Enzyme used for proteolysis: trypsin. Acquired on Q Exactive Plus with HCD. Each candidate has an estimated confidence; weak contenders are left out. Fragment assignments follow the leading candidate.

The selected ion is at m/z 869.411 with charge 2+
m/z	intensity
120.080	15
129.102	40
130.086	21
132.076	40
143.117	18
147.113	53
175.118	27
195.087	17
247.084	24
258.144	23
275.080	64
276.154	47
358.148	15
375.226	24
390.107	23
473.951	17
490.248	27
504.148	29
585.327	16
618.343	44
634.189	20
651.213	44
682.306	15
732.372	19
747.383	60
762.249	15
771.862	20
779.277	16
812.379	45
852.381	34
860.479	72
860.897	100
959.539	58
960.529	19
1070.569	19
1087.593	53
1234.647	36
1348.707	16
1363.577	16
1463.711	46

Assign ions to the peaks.
120.080 → immonium F
129.102 → y1-18
130.086 → y1-17
147.113 → y1
247.084 → a2
258.144 → y2-18
275.080 → b2
276.154 → y2
375.226 → y3
390.107 → b3
490.248 → y4
504.148 → b4
618.343 → y5
634.189 → b5-17
651.213 → b5
682.306 → b11^2
732.372 → y12^2
747.383 → y6
762.249 → b6-17
779.277 → b6
812.379 → y13^2
860.479 → y7
860.897 → parent-17^2
959.539 → y8
1070.569 → y9-17
1087.593 → y9
1234.647 → y10
1348.707 → y11
1363.577 → b11
1463.711 → y12

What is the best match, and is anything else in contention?
NC[Carbamidomethyl]DNFQVLEKDVEK
Match confidence: 99%
Close rivals: none found

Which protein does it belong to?
aconitate hydratase (AXG93_1409s1050, A0A176WHX0), residues 287 to 300.

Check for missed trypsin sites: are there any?
The count is 1, after K10.

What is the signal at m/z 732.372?
The identity of the m/z 732.372 peak is y12^2: the last 12 residues (DNFQVLEKDVEK), charge 2+.

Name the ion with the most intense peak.
It is parent-17^2 at m/z 860.897: the whole peptide after loss of ammonia.